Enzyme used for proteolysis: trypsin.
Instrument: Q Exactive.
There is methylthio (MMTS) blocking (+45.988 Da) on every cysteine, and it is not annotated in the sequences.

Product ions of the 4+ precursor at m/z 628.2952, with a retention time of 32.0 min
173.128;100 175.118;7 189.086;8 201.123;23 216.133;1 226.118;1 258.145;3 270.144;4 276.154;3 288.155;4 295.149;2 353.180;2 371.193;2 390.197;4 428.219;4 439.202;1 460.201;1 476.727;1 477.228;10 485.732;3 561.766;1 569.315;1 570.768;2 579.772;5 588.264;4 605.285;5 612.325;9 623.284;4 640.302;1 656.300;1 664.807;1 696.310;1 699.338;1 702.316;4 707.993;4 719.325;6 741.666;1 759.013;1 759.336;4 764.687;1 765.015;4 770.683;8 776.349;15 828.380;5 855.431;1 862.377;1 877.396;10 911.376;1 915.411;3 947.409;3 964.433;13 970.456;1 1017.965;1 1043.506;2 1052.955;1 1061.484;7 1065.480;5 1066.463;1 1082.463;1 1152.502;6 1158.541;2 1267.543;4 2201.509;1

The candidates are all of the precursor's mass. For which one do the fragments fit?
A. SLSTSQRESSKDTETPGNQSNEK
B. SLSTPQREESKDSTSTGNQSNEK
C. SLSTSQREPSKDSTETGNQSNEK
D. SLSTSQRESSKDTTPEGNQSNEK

Which one? B, SLSTPQREESKDSTSTGNQSNEK.

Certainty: very strong
Fragment ions:
173.128: a2
201.123: b2
776.349: y7
964.433: y9
877.396: y8
477.228: y4
770.683: y21+++
189.086: int(ST)
1061.484: y19++
719.325: y6
1152.502: y11
605.285: y5
1065.480: y10
390.197: y3
1267.543: y12
588.264: y5-NH3
707.993: y19+++
270.144: b3-H2O
288.155: b3
258.145: y2-H2O
947.409: y9-NH3
276.154: y2
371.193: b4-H2O
741.666: y20+++
640.302: int(PQREE)
226.118: int(PQ)
1052.955: y19-NH3++
216.133: int(SK)
460.201: y4-NH3
439.202: y8++